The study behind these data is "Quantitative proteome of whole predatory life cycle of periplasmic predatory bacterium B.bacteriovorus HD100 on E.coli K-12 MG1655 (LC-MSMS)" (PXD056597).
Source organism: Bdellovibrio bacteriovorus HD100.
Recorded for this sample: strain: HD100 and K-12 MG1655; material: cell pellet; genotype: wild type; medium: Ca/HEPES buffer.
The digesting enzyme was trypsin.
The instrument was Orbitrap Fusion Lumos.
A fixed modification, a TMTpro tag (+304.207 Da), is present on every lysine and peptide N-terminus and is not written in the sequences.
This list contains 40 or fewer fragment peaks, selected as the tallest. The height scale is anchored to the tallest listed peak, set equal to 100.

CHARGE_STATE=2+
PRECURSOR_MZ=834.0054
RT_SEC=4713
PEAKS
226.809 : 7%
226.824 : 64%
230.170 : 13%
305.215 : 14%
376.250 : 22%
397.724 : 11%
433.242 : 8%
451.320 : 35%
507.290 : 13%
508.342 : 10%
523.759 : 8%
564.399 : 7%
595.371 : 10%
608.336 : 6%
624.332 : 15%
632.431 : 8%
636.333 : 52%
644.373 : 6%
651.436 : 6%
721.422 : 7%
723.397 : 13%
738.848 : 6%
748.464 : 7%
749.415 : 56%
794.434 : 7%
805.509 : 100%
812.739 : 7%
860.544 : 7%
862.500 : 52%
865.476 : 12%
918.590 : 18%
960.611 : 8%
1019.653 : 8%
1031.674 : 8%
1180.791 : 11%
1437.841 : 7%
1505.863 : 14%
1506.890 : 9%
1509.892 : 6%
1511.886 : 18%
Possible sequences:
  AMEILPGSLK, 99%
Theoretical neutral mass: 1665.9985 Da
Precursor mass error: -1.3 ppm
Bond coverage: 8 of 9
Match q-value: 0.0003
Source protein: Predicted Zn-dependent protease (Bd0699, Q6MPY9)
Protein positions: 349-358
Order not shown by the fragments: P6-G7
Peak labels:
- 805.509: y5+
- 749.415: b4+
- 636.333: b3+
- 862.500: b5+
- 451.320: y1+
- 376.250: b1+
- 918.590: y6+
- 305.215: tag ion
- 507.290: b2+
- 1031.674: y7+
- 721.422: a4+
- 564.399: y2+
- 651.436: y3+
- 608.336: a3+